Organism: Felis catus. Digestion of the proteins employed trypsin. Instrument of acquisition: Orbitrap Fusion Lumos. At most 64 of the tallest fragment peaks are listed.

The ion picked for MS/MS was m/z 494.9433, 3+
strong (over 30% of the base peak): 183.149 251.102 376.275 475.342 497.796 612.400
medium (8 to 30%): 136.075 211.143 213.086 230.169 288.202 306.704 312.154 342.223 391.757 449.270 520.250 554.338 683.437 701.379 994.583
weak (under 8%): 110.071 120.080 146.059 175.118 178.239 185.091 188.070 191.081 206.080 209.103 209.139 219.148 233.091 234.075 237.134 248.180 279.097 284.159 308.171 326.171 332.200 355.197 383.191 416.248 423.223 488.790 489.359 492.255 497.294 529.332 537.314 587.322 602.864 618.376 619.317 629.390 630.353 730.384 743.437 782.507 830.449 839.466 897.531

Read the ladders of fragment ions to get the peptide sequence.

The neutral mass is 1481.808 Da for the 3+ precursor at m/z 494.9433.

Beginning at water plus a proton (19.018), read the y ions from the C-terminus:
y1 376.275: +357.257 = K(+229.16)
y2 475.342: +99.067 = V
y3 612.400: +137.058 = H
y4 683.437: +71.037 = A
y5 782.507: +99.070 = V
y6 897.531: +115.024 = D
y7 994.583: +97.052 = P
Spacing between the final y ion and MH+: 488.23 = an open gap

These steps get as far as <488.23>PDVAHVK(+229.16), leaving the gaps open.

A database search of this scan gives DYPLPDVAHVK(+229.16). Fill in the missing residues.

- DYPL: calculated 488.227, observed 488.23
Its calculated mass is 1481.808 Da, and the precursor gives 1481.808.

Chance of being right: 99%
Ions assigned:
mz,ion
110.071,H immonium
136.075,Y immonium
183.149,internal-PL-CO
185.091,internal-PD-CO
209.103,internal-AH
209.139,internal-HV-CO
211.143,internal-PL
213.086,internal-PD
230.169,intact tag
237.134,internal-HV
251.102,a2+
279.097,b2+
306.704,y3++
308.171,internal-VAH
312.154,internal-PDV
326.171,internal-LPD
342.223,y4++
376.275,y1+
383.191,internal-PDVA
391.757,y5++
423.223,internal-PLPD
449.270,y6++
475.342,y2+
488.790,y7-H2O++
497.796,y7++
520.250,internal-PDVAH
554.338,y8++
602.864,y9++
612.400,y3+
619.317,internal-PDVAHV
683.437,y4+
782.507,y5+
897.531,y6+
994.583,y7+